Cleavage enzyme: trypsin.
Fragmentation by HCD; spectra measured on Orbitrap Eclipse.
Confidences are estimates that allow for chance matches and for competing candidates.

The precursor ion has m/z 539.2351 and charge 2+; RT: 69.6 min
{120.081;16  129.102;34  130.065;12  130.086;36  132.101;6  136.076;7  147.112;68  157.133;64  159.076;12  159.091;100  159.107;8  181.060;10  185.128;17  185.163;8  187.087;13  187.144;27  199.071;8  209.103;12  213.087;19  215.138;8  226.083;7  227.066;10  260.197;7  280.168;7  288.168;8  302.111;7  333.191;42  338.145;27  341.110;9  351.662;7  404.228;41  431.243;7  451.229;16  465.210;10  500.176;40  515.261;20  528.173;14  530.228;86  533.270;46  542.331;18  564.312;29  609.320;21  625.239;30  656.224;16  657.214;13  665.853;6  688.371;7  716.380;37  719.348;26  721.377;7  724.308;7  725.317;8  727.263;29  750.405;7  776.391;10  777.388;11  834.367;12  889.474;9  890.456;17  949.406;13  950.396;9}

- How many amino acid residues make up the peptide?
  The peptide has 8 residues.

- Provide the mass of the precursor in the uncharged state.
  The value is 1076.456 Da, the product of (m/z − 1.00728) and 2.

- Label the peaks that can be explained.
  y1 (147.112); y2 (333.191); y3 (404.228); y4 (533.270); y5 (719.348); y7 (949.406); y1-H2O (129.102); y1-NH3 (130.086); y4-H2O (515.261); y5-NH3²⁺ (351.662); b2-H2O (226.083); b2-NH3 (227.066); b3-H2O (341.110); b4-NH3 (528.173); b5-H2O (656.224); b5-NH3 (657.214); b6-H2O (727.263); prec-H2O²⁺ (530.228); int(DW) (302.111); immonium W (159.091)

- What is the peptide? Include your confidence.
  1. QDDWEAWK | 99%

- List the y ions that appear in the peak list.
  y1, y2, y3, y4, y5 and y7.

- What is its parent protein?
  phosphopyruvate hydratase (LOC113830659, A0A9J7JD91), residues 298 to 305; it is shared, with other genes numbering 10.

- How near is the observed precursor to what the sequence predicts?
  The theoretical m/z is 539.2354, which gives an error of -0.6 ppm.